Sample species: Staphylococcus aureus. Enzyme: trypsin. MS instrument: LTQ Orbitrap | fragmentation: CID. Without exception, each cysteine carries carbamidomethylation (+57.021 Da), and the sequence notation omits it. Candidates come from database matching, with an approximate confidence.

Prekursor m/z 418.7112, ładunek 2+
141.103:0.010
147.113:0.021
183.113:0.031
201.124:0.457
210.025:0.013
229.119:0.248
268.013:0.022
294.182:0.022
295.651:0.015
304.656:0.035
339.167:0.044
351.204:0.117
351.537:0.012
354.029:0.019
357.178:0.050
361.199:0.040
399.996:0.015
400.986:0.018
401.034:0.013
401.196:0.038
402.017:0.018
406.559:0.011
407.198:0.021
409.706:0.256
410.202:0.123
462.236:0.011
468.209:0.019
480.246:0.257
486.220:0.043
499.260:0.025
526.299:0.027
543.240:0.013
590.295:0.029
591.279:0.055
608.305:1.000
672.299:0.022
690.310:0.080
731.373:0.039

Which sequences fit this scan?
* DLQEGFK - 0.99

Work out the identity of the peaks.
147.113: y1, 201.124: a2, 229.119: b2, 294.182: y2, 295.651: y5-H2O++, 304.656: y5++, 339.167: b3-H2O, 351.204: y3, 357.178: b3, 361.199: y6++, 409.706: parent-H2O++, 410.202: parent-NH3++, 462.236: y4-H2O, 468.209: b4-H2O, 480.246: y4, 486.220: b4, 543.240: b5, 590.295: y5-H2O, 591.279: y5-NH3, 608.305: y5, 672.299: b6-H2O, 690.310: b6

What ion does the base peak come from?
Ion y5 is the peak at m/z 608.305: the last 5 residues (QEGFK), charge 1+.

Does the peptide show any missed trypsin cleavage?
No missed cleavages.